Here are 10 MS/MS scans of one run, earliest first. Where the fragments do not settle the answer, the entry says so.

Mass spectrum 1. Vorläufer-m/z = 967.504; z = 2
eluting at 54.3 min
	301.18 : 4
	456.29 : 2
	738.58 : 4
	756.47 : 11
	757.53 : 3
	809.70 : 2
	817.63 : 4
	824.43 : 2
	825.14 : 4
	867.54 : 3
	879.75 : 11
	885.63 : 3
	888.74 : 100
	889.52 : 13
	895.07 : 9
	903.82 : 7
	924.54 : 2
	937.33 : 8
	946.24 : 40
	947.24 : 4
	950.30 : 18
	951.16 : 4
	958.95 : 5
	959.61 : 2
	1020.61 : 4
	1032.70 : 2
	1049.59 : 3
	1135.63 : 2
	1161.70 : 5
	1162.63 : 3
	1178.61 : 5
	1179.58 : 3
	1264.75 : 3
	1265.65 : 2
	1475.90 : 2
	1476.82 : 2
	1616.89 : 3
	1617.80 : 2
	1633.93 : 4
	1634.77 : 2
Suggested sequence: (+43.01)-DIRIEHIEEPKTEPGK
Estimated probability: 0.35
Interpreted peaks: 301.18 [y3]; 738.58 [y7-H2O]; 756.47 [y7]; 757.53 [y7 M+1]; 817.63 [b13++]; 867.54 [y8-H2O]; 879.75 [y15-H2O++]; 885.63 [y8]; 888.74 [y15++]; 1032.70 [b8-NH3]; 1049.59 [b8]; 1161.70 [b9-NH3]; 1162.63 [b9-NH3 M+1]; 1178.61 [b9]; 1179.58 [b9 M+1]; 1264.75 [y11]; 1265.65 [y11 M+1]; 1476.82 [a12]; 1616.89 [b13-NH3]; 1617.80 [b13-NH3 M+1]; 1633.93 [b13]; 1634.77 [b13 M+1]

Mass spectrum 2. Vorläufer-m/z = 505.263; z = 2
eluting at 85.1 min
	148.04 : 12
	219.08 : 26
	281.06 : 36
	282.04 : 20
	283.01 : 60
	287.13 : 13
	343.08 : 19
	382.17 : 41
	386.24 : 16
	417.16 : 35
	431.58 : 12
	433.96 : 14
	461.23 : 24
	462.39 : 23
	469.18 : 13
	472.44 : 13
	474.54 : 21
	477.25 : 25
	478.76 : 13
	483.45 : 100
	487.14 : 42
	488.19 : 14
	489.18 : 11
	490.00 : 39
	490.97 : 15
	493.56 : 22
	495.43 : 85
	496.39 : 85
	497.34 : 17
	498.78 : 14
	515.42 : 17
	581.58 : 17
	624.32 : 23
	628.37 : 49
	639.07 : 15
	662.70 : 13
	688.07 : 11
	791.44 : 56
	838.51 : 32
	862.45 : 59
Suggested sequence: (+43.01)-KLTELYAE
Estimated probability: 0.45
Close rivals: K(+43.01)LTELYAE, 0.40
Localization is not certain.
Interpreted peaks (first sequence): 148.04 [y1]; 219.08 [y2]; 382.17 [y3]; 386.24 [b3]; 477.25 [y4-H2O]; 495.43 [y4]; 515.42 [b4]; 624.32 [y5]; 628.37 [b5]; 791.44 [b6]; 838.51 [y7]; 862.45 [b7]

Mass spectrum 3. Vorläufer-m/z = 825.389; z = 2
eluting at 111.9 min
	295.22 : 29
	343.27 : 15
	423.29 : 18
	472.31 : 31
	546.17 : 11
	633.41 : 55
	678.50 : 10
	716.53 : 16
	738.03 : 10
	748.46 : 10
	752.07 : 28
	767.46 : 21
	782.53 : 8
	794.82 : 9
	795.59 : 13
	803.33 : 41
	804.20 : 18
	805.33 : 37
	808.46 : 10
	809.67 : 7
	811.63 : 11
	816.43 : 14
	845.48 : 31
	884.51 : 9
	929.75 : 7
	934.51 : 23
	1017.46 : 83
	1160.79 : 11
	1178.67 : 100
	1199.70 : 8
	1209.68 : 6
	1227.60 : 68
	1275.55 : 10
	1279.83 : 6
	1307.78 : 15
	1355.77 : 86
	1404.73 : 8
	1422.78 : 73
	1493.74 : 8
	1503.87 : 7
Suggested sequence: (+57.02)-VADEPFEGDPLKFE
Estimated probability: 0.90
Interpreted peaks: 295.22 [y2]; 343.27 [b3]; 423.29 [y3]; 472.31 [b4]; 633.41 [y5]; 678.50 [b12++]; 716.53 [b6]; 748.46 [y6]; 752.07 [b13++]; 805.33 [y7]; 816.43 [prec-H2O++]; 845.48 [b7]; 884.51 [b8-H2O]; 934.51 [y8]; 1017.46 [b9]; 1178.67 [y10]; 1199.70 [a11]; 1209.68 [b11-H2O]; 1227.60 [b11]; 1307.78 [y11]; 1355.77 [b12]; 1404.73 [y12-H2O]; 1422.78 [y12]; 1493.74 [y13]

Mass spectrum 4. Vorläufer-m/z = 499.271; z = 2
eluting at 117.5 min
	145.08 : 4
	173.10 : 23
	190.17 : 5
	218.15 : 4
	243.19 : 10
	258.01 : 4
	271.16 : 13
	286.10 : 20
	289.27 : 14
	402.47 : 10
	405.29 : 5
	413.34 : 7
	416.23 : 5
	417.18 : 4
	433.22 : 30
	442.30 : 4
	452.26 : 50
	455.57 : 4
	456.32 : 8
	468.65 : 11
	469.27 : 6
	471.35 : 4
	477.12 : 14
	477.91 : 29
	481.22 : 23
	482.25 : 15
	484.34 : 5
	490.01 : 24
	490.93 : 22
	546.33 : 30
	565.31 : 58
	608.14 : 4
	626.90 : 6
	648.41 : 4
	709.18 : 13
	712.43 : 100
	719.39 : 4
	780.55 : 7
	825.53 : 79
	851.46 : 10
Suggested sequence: (+43.01)-ELFLYAAK
Estimated probability: 0.90
Interpreted peaks: 145.08 [a1]; 173.10 [b1]; 218.15 [y2]; 271.16 [y3-H2O]; 286.10 [b2]; 289.27 [y3]; 405.29 [a3]; 413.34 [y7++]; 416.23 [b3-NH3]; 433.22 [b3]; 452.26 [y4]; 546.33 [b4]; 565.31 [y5]; 712.43 [y6]; 780.55 [b6]; 825.53 [y7]; 851.46 [b7]

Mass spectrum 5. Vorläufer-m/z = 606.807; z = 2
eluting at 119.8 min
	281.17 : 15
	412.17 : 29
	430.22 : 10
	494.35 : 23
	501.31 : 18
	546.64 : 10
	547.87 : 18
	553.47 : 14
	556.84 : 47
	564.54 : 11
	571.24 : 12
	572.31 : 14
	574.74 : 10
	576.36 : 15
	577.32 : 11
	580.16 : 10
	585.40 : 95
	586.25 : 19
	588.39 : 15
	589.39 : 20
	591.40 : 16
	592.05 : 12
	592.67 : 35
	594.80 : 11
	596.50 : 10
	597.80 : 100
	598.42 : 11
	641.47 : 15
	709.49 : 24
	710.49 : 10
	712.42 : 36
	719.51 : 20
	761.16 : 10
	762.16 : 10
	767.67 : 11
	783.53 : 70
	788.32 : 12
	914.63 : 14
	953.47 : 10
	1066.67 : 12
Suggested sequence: (+43.01)-GPTMAAFYALK
Estimated probability: 0.90
Interpreted peaks: 281.17 [b3-H2O]; 412.17 [b4-H2O]; 430.22 [b4]; 494.35 [y4]; 501.31 [b5]; 556.84 [y10++]; 572.31 [b6]; 597.80 [prec-H2O++]; 641.47 [y5]; 712.42 [y6]; 719.51 [b7]; 783.53 [y7]; 914.63 [y8]; 953.47 [b9]; 1066.67 [b10]

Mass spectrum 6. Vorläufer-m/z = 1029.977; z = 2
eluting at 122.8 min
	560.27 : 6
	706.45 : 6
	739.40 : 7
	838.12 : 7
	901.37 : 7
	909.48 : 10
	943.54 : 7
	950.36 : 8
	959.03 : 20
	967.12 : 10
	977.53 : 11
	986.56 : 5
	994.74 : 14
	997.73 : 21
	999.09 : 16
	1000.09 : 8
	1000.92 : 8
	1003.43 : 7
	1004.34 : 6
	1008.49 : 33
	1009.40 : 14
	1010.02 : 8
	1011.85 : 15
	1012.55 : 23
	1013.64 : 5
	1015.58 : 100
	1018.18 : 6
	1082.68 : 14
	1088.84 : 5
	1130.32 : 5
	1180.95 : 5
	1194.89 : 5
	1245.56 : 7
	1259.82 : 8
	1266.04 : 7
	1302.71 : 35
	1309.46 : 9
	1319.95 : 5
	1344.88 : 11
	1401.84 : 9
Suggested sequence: (+43.01)-VVSNQSVGYDNFDIEAMK
Estimated probability: 0.35
Interpreted peaks: 706.45 [y6]; 739.40 [b7-H2O]; 909.48 [y16++]; 959.03 [y17++]; 977.53 [b9]; 1082.68 [y9]; 1245.56 [y10]; 1302.71 [y11]; 1401.84 [y12]

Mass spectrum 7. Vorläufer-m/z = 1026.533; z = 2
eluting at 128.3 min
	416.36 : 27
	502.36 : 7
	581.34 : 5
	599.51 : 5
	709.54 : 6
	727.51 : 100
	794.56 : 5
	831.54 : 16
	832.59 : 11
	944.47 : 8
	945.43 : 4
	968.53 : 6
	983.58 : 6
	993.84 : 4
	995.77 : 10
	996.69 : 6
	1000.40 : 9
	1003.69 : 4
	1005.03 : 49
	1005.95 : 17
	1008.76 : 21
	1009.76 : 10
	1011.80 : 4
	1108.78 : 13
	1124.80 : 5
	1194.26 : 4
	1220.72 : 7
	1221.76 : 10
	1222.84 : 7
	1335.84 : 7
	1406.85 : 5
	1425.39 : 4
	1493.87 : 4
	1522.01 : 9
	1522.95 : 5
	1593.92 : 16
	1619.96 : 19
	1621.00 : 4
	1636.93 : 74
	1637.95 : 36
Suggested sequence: (+43.01)-GLIYRGEYIINWDPATK
Estimated probability: 0.65
Interpreted peaks: 416.36 [y4]; 831.54 [y7]; 832.59 [b7]; 995.77 [b8]; 996.69 [b8 M+1]; 1108.78 [b9]; 1220.72 [y10]; 1221.76 [b10]; 1222.84 [b10 M+1]; 1335.84 [b11]; 1406.85 [y12]; 1493.87 [a12]; 1522.01 [b12]; 1522.95 [b12 M+1]; 1619.96 [b13-NH3]; 1621.00 [b13-NH3 M+1]; 1636.93 [b13]; 1637.95 [b13 M+1]

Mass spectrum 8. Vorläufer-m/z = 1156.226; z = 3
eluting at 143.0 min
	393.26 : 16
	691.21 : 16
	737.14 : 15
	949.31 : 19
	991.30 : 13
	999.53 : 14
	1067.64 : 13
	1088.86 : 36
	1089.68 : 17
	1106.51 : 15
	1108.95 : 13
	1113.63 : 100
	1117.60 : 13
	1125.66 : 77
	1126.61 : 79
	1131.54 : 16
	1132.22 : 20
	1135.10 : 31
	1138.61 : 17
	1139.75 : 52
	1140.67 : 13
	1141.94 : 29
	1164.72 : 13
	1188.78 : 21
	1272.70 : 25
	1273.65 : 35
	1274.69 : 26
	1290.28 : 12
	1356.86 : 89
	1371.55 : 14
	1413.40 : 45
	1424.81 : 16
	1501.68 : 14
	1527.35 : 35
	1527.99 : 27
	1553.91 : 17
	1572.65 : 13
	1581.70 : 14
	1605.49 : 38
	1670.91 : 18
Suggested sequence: EQGVDLIDC(+57.02)SSGALVHADIN(+0.98)VFPGYQVSFAEK
Estimated probability: 0.50
Close rivals: EQGVDLIDC(+57.02)SSGALVHADINVFPGYQVSFAEK selected as M+1, 0.05
The extra dalton could be deamidation or an isotope peak.
Interpreted peaks (first sequence): 991.30 [b19++]; 1113.63 [y31+++]; 1117.60 [b10]; 1125.66 [y10]; 1132.22 [y21++]; 1272.70 [y11]; 1290.28 [y24-H2O++]; 1356.86 [y25++]; 1371.55 [y12]; 1413.40 [y26++]; 1527.35 [y28++]; 1581.70 [y14-H2O]; 1605.49 [y30++]

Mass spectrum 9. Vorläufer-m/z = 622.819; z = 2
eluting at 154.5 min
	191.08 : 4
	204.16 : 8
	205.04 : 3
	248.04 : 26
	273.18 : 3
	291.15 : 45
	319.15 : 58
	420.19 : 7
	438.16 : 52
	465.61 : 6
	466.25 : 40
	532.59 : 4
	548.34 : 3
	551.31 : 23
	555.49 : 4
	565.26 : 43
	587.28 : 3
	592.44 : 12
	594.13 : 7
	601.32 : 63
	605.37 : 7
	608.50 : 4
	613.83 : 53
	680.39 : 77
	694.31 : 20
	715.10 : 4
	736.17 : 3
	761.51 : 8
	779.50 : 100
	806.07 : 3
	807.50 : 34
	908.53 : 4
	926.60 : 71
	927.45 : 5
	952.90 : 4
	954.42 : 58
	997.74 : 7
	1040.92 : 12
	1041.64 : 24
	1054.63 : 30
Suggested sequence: (+43.01)-FGAFVEIFSGK
Estimated probability: 0.90
Interpreted peaks: 191.08 [b1]; 204.16 [y2]; 248.04 [b2]; 273.18 [y3-H2O]; 291.15 [y3 or a3]; 319.15 [b3]; 420.19 [y4-H2O]; 438.16 [y4]; 466.25 [b4]; 551.31 [y5]; 565.26 [b5]; 613.83 [prec-H2O++]; 680.39 [y6]; 694.31 [b6]; 761.51 [y7-H2O]; 779.50 [y7]; 807.50 [b7]; 908.53 [y8-H2O]; 926.60 [y8]; 927.45 [y8 M+1]; 954.42 [b8]; 1041.64 [b9]; 1054.63 [y10]

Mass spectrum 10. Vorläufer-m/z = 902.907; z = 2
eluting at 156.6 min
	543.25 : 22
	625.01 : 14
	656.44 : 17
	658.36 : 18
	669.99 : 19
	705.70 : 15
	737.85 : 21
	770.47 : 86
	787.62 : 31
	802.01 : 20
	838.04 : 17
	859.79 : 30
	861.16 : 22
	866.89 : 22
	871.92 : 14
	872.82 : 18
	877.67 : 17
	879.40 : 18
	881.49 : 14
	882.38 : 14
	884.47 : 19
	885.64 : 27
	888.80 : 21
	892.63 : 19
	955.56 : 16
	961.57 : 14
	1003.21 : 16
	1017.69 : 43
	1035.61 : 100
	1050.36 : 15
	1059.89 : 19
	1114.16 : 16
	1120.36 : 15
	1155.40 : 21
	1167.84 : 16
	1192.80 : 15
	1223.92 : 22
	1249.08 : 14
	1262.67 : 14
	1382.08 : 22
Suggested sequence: (+43.01)-AWELNLPAGDLSTMED
Estimated probability: 0.25
Interpreted peaks: 543.25 [b4]; 770.47 [b6]; 1035.61 [y10]; 1262.67 [y12]

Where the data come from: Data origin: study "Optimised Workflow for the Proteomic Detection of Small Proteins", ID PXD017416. The sample originates from Bacillus subtilis subsp. subtilis str. 168. It compares small protein enrichment on small-pore solid phase material, alternative proteases to trypsin (Lys-C, Arg-C, chymotrypsin) and a proteogenomic search database, and applies the protocol to cells grown under 14 conditions. Conditions of this sample: strain: 168 trp+; material: cells; extract: Lys-C digest; method: LTQ Orbitrap Elite, CID. Digestion enzyme: trypsin. For these spectra the fragmentation method was CID. Fragment tolerance: 0.5 m/z.